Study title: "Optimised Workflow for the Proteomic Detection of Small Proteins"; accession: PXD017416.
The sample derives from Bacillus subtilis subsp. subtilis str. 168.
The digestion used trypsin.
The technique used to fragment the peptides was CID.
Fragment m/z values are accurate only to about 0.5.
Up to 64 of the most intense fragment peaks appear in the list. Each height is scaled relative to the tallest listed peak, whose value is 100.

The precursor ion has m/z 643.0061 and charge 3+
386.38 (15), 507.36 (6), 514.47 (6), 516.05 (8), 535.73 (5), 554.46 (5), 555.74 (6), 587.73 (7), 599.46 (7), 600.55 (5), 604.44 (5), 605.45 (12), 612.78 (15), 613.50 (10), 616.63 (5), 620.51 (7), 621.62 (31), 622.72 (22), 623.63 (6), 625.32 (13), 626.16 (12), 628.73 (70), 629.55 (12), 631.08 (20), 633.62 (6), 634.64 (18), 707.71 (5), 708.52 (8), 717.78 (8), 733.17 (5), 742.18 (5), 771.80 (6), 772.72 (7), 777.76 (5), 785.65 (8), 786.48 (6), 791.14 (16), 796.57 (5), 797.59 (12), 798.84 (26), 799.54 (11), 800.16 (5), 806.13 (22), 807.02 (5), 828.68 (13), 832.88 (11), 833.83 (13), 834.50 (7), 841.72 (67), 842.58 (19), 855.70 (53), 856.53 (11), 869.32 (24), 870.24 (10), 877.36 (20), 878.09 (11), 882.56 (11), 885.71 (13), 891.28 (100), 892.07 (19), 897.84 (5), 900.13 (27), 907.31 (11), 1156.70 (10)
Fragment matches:
* 386.38 = y7²⁺
* 806.13 = y13²⁺
* 841.72 = y14²⁺ +A
* 907.31 = y15²⁺ +M
* 514.47 = b8²⁺
* 1156.70 = b9 +E
* 798.84 = b13²⁺
* 855.70 = b14²⁺ +L
* 891.28 = b15²⁺ +A
Putative peptide: (carb)-AMAYRFPFENRAVLAK
Match confidence: 85%
Formula: C88H135N25O22S | Theoretical neutral mass: 1925.9934 Da | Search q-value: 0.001 | Protein: Uncharacterized acetyltransferase YvcN (yvcN, O06977) | Organism: Bacillus subtilis | Measured neutral mass: 1925.996 Da | Stretches of unproven order: Y4-F8, N10-V13